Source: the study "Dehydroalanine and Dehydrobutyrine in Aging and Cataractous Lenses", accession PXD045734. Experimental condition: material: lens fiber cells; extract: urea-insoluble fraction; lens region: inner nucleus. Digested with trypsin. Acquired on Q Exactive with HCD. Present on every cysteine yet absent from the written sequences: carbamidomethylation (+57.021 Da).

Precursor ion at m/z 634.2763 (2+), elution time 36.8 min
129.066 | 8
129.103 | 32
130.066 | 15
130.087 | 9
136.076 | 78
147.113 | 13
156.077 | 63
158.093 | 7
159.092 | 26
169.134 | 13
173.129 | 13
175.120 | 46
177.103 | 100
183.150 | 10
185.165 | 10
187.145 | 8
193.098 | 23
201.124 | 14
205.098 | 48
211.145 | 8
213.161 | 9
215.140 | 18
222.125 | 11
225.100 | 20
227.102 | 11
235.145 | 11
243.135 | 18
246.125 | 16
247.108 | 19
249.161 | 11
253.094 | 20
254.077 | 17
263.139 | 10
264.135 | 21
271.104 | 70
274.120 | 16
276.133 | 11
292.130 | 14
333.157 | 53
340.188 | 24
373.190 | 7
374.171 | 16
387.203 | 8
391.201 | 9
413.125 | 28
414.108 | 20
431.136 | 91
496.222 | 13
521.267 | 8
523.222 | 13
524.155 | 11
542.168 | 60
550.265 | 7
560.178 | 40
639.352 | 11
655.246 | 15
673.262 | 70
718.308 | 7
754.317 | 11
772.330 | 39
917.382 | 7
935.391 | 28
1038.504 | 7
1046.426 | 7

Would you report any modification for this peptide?
The answer is no.

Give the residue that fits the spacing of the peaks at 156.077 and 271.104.
The match is aspartate (D): gap 115.027, residue mass 115.027.

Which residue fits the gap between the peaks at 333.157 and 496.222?
The residue matching the gap of 163.065 is tyrosine (Y), residue mass 163.063.

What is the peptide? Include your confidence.
GFQYVLECDH - very high, 99%

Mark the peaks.
136.08 immonium Y, 156.08 y1, 177.10 a2, 185.17 internal-VL-CO, 205.10 b2, 213.16 internal-VL, 215.14 internal-LE-CO, 235.15 internal-YV-CO, 243.14 internal-LE, 253.09 y2-H2O, 263.14 internal-YV, 264.14 internal-QY-CO, 271.10 y2, 276.13 internal-FQ, 292.13 internal-QY, 333.16 b3, 391.20 internal-QYV, 413.13 y3-H2O, 431.14 y3, 496.22 b4, 523.22 y8-H2O++, 542.17 y4-H2O, 560.18 y4, 655.25 y5-H2O, 673.26 y5, 754.32 y6-H2O, 772.33 y6, 917.38 y7-H2O, 935.39 y7, 1046.43 y8-NH3

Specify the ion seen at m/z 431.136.
The signal at m/z 431.136 is annotated y3: the last 3 residues (CDH), charge 1+.

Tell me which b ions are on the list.
b2, b3 and b4.